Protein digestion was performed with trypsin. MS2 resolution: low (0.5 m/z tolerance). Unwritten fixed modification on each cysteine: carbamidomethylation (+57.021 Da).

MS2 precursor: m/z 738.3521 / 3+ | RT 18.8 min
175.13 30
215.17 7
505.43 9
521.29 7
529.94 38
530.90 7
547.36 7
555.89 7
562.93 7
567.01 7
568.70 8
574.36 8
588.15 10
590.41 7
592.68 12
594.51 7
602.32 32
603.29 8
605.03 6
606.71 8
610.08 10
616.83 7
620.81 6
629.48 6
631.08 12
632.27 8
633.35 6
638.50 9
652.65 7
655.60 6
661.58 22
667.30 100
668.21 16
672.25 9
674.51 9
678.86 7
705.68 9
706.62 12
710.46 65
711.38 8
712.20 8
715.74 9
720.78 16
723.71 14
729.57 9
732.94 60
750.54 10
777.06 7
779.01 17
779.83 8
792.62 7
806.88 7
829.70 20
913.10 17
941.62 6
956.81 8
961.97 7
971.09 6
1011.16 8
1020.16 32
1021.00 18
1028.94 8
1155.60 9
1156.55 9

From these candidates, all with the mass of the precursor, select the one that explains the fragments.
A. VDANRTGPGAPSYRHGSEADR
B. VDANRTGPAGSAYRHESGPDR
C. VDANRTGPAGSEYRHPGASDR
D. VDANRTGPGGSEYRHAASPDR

C, sequence VDANRTGPAGSEYRHPGASDR.

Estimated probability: 0.99
Ions assigned: {"175.13": "y1", "215.17": "b2", "505.43": "y5 or b11-NH3^2", "529.94": "y9^2", "594.51": "y10^2", "602.32": "y6", "603.29": "y6 13C", "667.30": "y19^3", "705.68": "y20^3", "750.54": "y14^2", "779.01": "y15^2", "829.70": "y16^2", "1011.16": "b20-H2O^2", "1020.16": "b20^2", "1155.60": "b12"}